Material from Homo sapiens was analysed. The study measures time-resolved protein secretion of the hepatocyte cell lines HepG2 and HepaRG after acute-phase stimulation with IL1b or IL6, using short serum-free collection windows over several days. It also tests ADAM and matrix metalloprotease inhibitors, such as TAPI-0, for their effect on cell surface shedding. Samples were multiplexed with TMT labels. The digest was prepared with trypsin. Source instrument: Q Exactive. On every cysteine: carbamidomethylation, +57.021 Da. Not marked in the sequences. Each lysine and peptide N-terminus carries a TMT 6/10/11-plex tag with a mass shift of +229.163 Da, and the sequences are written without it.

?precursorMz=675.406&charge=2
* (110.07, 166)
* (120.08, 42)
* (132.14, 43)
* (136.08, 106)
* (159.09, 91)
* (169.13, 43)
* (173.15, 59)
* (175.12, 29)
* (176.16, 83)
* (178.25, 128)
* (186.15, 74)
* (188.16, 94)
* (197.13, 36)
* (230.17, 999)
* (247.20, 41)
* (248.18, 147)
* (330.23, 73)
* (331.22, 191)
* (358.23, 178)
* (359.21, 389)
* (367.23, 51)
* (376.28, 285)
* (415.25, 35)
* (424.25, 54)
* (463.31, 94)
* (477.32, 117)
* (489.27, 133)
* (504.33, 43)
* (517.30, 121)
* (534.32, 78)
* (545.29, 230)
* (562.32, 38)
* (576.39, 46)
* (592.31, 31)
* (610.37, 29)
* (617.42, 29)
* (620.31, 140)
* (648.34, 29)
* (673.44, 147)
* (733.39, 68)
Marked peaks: 376.28 y(1) +K, 504.33 y(2) +Q, 617.42 y(3) +I, 358.23 b(1) +Q, 489.27 b(2) +M, 620.31 b(3) +M, 733.39 b(4) +L, 330.23 a(1), 592.31 a(3), 230.17 whole tag
Possible peptides:
#1 QMMLIQK: 98%
PTMs: only the fixed ones; Calculated mass: 1348.7976 Da; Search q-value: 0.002